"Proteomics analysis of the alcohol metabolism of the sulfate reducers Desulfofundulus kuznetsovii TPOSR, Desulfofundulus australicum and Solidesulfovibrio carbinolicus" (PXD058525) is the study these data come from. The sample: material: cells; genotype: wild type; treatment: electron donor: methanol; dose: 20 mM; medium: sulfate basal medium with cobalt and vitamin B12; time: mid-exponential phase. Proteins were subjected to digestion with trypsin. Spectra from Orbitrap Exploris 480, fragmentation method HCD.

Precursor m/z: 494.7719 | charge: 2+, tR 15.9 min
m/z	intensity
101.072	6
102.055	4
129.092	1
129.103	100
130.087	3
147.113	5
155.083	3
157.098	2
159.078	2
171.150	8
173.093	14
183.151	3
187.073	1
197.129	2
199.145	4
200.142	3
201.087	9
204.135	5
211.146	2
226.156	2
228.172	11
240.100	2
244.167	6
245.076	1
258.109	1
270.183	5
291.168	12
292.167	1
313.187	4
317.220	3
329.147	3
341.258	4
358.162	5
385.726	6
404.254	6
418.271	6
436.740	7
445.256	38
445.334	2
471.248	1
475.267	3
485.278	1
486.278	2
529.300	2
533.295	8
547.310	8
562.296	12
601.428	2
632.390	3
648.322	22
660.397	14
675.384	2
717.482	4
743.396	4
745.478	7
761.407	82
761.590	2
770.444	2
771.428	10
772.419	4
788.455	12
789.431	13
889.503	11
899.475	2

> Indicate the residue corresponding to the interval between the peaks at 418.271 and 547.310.
Delta = 129.039; match: glutamate (E) (residue mass 129.043).

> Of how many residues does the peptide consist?
Peptide length = 9 residues.

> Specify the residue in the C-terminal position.
Lysine, written K.

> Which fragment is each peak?
147.113 [y1], 317.220 [y3], 418.271 [y4], 547.310 [y5], 660.397 [y6], 788.455 [y7], 201.087 [b2], 329.147 [b3], 129.103 [y1-H2O], 130.087 [y1-NH3], 529.300 [y5-H2O], 770.444 [y7-H2O], 771.428 [y7-NH3], 385.726 [y7-H2O++], 173.093 [a2], 101.072 [imm Q], 102.055 [imm E]

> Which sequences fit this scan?
* AEQLETGLK | 99%
Probable co-eluting peptide: VKLDELSGK/2 at m/z 494.79, with 204.135 [y2], 228.172 [b2], 291.168 [y3], 341.258 [b3], 404.254 [y4], 533.295 [y5], 648.322 [y6], 761.407 [y7], 889.503 [y8]